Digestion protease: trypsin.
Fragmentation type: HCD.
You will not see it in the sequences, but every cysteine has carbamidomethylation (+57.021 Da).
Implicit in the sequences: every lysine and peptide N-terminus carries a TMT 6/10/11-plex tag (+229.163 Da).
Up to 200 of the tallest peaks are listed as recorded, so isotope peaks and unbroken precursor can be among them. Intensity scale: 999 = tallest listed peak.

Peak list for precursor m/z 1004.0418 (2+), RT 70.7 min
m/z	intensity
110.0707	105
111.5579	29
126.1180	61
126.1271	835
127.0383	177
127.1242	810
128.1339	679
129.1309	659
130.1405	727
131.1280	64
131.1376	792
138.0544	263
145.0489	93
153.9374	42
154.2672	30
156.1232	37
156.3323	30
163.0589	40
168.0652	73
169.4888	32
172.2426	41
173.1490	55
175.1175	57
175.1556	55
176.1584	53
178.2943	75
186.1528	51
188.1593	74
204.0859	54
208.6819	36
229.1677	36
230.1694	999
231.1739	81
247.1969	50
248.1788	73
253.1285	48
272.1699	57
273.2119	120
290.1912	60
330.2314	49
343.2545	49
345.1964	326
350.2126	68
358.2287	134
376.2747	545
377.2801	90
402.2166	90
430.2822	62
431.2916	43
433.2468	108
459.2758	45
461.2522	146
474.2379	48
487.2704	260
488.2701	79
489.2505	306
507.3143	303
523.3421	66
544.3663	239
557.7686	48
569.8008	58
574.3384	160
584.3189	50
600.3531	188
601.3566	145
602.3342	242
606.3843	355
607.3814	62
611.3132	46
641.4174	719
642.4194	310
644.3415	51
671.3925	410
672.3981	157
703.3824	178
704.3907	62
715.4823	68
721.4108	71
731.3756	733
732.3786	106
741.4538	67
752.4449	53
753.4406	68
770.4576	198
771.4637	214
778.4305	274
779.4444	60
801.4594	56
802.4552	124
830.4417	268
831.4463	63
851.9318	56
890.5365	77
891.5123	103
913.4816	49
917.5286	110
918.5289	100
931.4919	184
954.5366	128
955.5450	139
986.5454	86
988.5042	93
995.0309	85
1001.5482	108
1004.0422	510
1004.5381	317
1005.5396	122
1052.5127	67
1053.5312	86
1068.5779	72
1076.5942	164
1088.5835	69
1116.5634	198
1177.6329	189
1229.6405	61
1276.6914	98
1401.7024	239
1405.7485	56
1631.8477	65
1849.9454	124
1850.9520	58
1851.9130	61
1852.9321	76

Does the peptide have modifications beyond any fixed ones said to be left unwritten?
The answer is no.

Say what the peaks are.
y1+ at 376.2747, y2+ at 507.3143, y3+ at 606.3843, y4+ at 721.4108, y5+ at 778.4305, y6+ at 891.5123, y8+ at 1076.5942, y9+ at 1177.6329, y11+ at 1405.7485, y11++ at 703.3824, b1+ at 345.1964, b2+ at 402.2166, b3+ at 489.2505, b4+ at 602.3342, b5+ at 731.3756, b6+ at 830.4417, b7+ at 931.4919, b8+ at 988.5042, b9+ at 1116.5634, b10+ at 1229.6405, b12+ at 1401.7024, b4-H2O+ at 584.3189, b7-H2O+ at 913.4816, a3+ at 461.2522, a4+ at 574.3384, prec-H2O++ at 995.0309, prec++ at 1004.0422, tag ion at 230.1694, reporter ion at 126.1180, reporter ion at 126.1271, reporter ion at 127.1242, reporter ion at 128.1339, reporter ion at 129.1309, reporter ion at 130.1405, reporter ion at 131.1376, tag ion isotope at 231.1739, y1+ isotope at 377.2801, b5+ isotope at 732.3786, b6+ isotope at 831.4463, prec++ isotope at 1004.5381

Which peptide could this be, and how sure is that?
DGSLEVTGQLGDVMK - very high

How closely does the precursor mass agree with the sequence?
We calculate m/z 1004.0453, so the error is -3.5 ppm.

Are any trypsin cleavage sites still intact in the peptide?
It has none.

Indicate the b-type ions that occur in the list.
b1, b2, b3, b4, b5, b6, b7, b8, b9, b10 and b12.

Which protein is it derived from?
Lon protease homolog, mitochondrial (Lonp1, Q8CGK3, Mus musculus), residues 786 to 800.